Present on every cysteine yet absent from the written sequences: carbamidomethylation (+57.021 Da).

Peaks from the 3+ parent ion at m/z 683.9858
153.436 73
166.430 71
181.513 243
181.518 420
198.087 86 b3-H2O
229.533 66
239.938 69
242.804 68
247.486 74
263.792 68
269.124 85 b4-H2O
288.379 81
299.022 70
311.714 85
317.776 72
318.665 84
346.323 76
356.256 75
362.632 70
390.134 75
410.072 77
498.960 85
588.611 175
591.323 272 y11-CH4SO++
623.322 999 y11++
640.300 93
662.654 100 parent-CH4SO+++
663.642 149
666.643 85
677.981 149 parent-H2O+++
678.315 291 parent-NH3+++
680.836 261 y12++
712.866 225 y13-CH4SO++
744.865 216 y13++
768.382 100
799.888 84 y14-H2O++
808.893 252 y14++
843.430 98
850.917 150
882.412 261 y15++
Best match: GGTAM(ox)QQDPSLARPM(ox)TSNR
Estimated confidence: 0.90
Modified residues: oxidation on M5 and oxidation on M15
Molecular formula: C80H136N28O31S2
Monoisotopic mass: 2048.9368 Da
Mass error: -0.6 ppm
Matched intensity: 53%
Bond coverage: 5 of 18
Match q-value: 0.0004
Order not fixed by the main ion series: G1-A4, P9-R19

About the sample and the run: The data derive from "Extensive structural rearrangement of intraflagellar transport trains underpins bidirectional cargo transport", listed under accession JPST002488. The analysed material came from Chlamydomonas reinhardtii. Deciliated cilia cross-linked in situ with 1 mM DSSO, acetone precipitated, reduced, alkylated, digested with trypsin/LysC, C18 desalted, fractionated by Superdex 30 size exclusion chromatography; Orbitrap Eclipse LC-MS with FAIMS at several compensation voltages. The sample: strain: CC-4422 (dhc1b-3, mt+); genotype: dhc1b-3 temperature-sensitive dynein-2 heavy chain mutant; material: cilia; treatment: 34 °C for 10 hours, in situ DSSO cross-linking; medium: Tris-acetate-phosphate (TAP); extract: DSSO cross-linked peptides, size exclusion chromatography fraction; fraction: SEC C4. The digesting enzyme was trypsin. The spectra were recorded on Orbitrap Eclipse.